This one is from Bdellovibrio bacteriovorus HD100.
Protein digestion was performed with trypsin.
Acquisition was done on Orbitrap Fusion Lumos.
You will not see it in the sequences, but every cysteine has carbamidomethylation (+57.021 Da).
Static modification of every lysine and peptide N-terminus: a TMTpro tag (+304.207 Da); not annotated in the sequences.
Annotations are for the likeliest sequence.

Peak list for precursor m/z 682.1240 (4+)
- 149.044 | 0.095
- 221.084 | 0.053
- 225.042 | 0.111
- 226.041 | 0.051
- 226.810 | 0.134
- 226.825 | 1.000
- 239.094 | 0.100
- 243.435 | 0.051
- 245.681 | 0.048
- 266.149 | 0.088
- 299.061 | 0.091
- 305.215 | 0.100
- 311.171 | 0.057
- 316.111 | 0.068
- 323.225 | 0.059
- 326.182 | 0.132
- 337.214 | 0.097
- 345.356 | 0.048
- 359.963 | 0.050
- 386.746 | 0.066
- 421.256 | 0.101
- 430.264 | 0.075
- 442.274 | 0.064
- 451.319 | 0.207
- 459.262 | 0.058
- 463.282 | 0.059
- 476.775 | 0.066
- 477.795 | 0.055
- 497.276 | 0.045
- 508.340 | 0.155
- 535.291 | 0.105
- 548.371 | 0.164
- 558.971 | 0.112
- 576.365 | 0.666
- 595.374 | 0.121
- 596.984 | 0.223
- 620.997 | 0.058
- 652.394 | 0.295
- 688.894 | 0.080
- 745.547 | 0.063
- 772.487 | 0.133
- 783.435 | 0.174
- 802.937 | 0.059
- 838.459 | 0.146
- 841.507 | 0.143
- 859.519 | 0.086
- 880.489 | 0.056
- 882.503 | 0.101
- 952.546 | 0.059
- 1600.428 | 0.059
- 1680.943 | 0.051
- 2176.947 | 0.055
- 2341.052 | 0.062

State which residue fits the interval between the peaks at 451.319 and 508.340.
The gap amounts to 57.021; the matching residue is glycine (G) at residue mass 57.021.

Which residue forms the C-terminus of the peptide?
K, lysine.

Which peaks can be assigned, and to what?
451.319 (y1) | 508.340 (y2) | 595.374 (y3) | 652.394 (y4) | 783.435 (y5) | 882.503 (y6) | 463.282 (b2) | 576.365 (b3) | 772.487 (b5) | 859.519 (b6) | 841.507 (b6-H2O) | 548.371 (a3) | 316.111 (int(AED)) | 305.215 (tag ion)

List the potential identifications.
* TGLPVSIAEDPLSCVVMGSGK, very high, 99%

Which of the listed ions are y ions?
y1, y2, y3, y4, y5 and y6.